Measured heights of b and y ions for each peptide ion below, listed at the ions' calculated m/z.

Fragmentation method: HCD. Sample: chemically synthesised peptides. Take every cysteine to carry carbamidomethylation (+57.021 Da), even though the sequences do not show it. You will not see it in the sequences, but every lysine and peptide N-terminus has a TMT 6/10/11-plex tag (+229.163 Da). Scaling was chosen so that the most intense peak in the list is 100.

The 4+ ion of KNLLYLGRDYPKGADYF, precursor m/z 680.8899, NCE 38
166.086	31	y1
294.218	29	b1^2
329.150	20	y2
351.239	73	b2^2
407.781	100	b3^2
464.323	95	b4^2
472.975	11	b8^3
511.317	57	b9^3
513.776	4	y7^2
545.855	75	b5^2
565.671	6	b10^3
587.428	8	b1
595.308	4	y8^2
598.022	4	b11^3
602.397	36	b6^2
630.908	16	b7^2
701.471	9	b2
766.472	20	b9^2
798.137	12	b15^3
814.555	4	b3
815.925	7	y12^2
848.003	7	b10^2
896.530	4	b11^2
897.457	13	y13^2
929.493	5	y6
953.999	11	y14^2
1010.541	5	y15^2
1026.546	18	y7
1067.562	5	y16^2
1189.609	14	y8

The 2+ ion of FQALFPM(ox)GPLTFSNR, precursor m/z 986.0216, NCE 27
377.239	20	b1
505.297	20	b2
576.334	40	b3
689.418	60	b4
836.487	100	b5
1135.556	40	y10

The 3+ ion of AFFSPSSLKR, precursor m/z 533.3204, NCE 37
175.119	68	y1
266.692	4	y2^2
301.207	44	b1
323.234	6	y3^2
366.750	8	y4^2
448.276	59	b2
458.793	29	y6^2
502.309	19	y7^2
532.377	4	y2
575.843	29	y8^2
595.344	67	b3
649.377	74	y9^2
682.376	100	b4
712.421	62	b9^2
732.493	3	y4
819.525	9	y5
866.461	8	b6
916.578	37	y6
953.493	11	b7
1003.610	25	y7
1066.577	5	b8
1150.678	12	y8
1297.747	3	y9

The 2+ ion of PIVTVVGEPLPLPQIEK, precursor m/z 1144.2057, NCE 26
376.276	26	y1
440.307	21	b2
505.318	12	y2
539.375	39	b3
618.402	7	y3
632.397	2	y9^2
640.423	29	b4
739.492	54	b5
838.560	72	b6
843.514	62	y5
895.581	19	b7
956.598	1	y6
1024.624	100	b8
1053.651	45	y7
1121.677	4	b9
1166.735	3	y8
1234.761	24	b10
1263.787	67	y9
1392.830	7	y10
1444.898	11	b12
1449.851	26	y11
1548.920	15	y12
1647.988	4	y13
1749.036	5	y14
1848.104	2	y15

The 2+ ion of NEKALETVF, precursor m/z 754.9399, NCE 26
265.155	1	y2
344.213	2	b1
451.279	3	b4^2
473.256	3	b2
507.821	9	b5^2
572.342	28	b6^2
622.866	48	b7^2
672.400	100	b8^2
830.514	1	b3
901.551	1	b4
1014.635	2	b5
1036.624	2	y7
1143.677	3	b6
1165.667	1	y8
1244.725	2	b7

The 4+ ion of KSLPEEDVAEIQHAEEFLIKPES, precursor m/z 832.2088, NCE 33
332.145	16	y3
337.734	10	b2^2
394.276	39	b3^2
507.323	6	b5^2
571.845	6	b6^2
629.358	45	b7^2
645.691	35	b13^3
669.370	35	b14^3
678.892	31	b8^2
689.403	63	y4
712.384	35	b15^3
714.411	35	b9^2
755.399	55	b16^3
764.914	20	y11^2
778.932	100	b10^2
802.487	45	y5
804.421	33	b17^3
835.474	39	b11^2
899.504	53	b12^2
915.571	27	y6
1062.640	20	y7
1191.682	18	y8
1320.725	16	y9
1391.762	10	y10

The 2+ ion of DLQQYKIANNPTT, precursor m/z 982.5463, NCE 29
221.113	4	y2
318.166	31	y3
345.197	26	b1
432.209	7	y4
458.281	12	b2
546.252	2	y5
586.340	14	b3
617.289	1	y6
617.863	35	b6^2
674.405	31	b7^2
709.924	25	b8^2
714.398	9	b4
730.373	1	y7
766.945	36	b9^2
823.967	100	b10^2
872.493	7	b11^2
877.462	5	b5
923.017	18	b12^2
1087.631	3	y8
1234.720	4	b6
1250.694	2	y9
1347.804	3	b7
1418.841	1	b8

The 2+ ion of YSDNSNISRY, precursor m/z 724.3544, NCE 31
182.081	4	y1
338.182	5	y2
393.234	32	b1
425.214	8	y3
480.266	11	b2
538.298	5	y4
595.292	100	b3
633.817	65	b9^2
652.341	6	y5
709.335	36	b4
739.373	7	y6
796.367	17	b5
853.416	81	y7
910.410	55	b6
968.443	8	y8
1023.494	20	b7
1055.475	34	y9
1110.526	9	b8

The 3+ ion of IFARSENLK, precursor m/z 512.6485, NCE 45
343.254	85	b1
359.234	13	b4^2
376.276	100	y1
402.750	3	b5^2
467.271	7	b6^2
488.293	5	y6^2
489.360	32	y2
490.323	69	b2
523.811	4	y7^2
524.293	13	b7^2
561.360	39	b3
580.835	4	b8^2
597.346	8	y8^2
603.403	28	y3
732.445	10	y4
819.477	22	y5
933.536	4	b6
1046.616	3	y7
1047.578	6	b7

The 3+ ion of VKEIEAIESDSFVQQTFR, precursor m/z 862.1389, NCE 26
529.337	67	b5^2
564.855	67	b6^2
621.397	100	b7^2
685.918	100	b8^2
786.948	67	b10^2
830.464	33	b11^2
1012.521	33	y8
1343.623	33	y11

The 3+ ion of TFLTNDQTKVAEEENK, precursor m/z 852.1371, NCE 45
331.218	100	b1
376.276	37	y1
478.286	89	b2
490.319	32	y2
591.370	50	b3
619.361	20	y3
692.418	20	b4
702.909	2	y8^2
748.404	18	y4
753.432	2	y9^2
754.430	9	b9^2
803.964	3	b10^2
806.461	12	b5
817.462	4	y10^2
839.482	2	b11^2
877.446	17	y5
904.004	2	b12^2
921.488	50	b6
948.484	26	y6
968.525	1	b13^2
982.520	1	y13^2
1047.552	14	y7
1049.547	14	b7
1150.594	10	b8
1404.810	2	y8

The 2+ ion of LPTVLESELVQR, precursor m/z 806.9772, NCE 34
175.119	12	y1
303.178	3	y2
343.254	100	b1
402.246	2	y3
440.307	1	b2
515.330	8	y4
541.355	3	b3
635.854	3	y11^2
640.423	6	b4
644.373	1	y5
731.405	8	y6
753.507	3	b5
860.447	4	y7
882.550	4	b6
969.582	1	b7
973.531	5	y8
1072.600	3	y9
1098.624	4	b8
1173.647	2	y10
1211.708	3	b9
1270.700	48	y11
1310.777	2	b10
1438.835	1	b11

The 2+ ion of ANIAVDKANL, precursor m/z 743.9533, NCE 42
301.207	56	b1
415.250	100	b2
528.334	55	b3
585.866	16	b7^2
599.371	75	b4
621.385	8	b8^2
674.440	47	y4
678.406	11	b9^2
698.440	24	b5
789.467	17	y5
813.467	54	b6
888.535	11	y6
959.572	16	y7
1072.656	4	y8
1186.699	6	y9